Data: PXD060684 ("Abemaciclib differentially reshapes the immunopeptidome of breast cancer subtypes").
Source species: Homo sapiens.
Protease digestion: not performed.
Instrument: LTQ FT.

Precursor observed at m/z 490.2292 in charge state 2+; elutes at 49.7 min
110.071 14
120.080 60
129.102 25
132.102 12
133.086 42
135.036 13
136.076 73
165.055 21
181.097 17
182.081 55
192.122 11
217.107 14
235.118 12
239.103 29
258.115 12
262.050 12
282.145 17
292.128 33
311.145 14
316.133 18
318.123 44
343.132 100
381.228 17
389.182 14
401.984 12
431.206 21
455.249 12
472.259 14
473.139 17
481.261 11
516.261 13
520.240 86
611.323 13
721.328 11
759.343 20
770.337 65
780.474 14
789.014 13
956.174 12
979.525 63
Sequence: YQPAPPSGY, confident
Theoretical neutral mass: 978.4447 Da | Mass error: -0.9 ppm | Explained intensity: 28% | Backbone bonds with an ion: 5 of 8 | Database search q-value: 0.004 | Source protein: Polyadenylate-binding protein 1 (PABPC1, P11940) | Precursor neutral mass: 978.444 Da
Fragment assignments:
ion	m/z
immonium Y	136.076
y(1)	182.081
y(2)	239.103
PPS internal	282.145
b(2)	292.128
b(3)	389.182
y(5)	520.240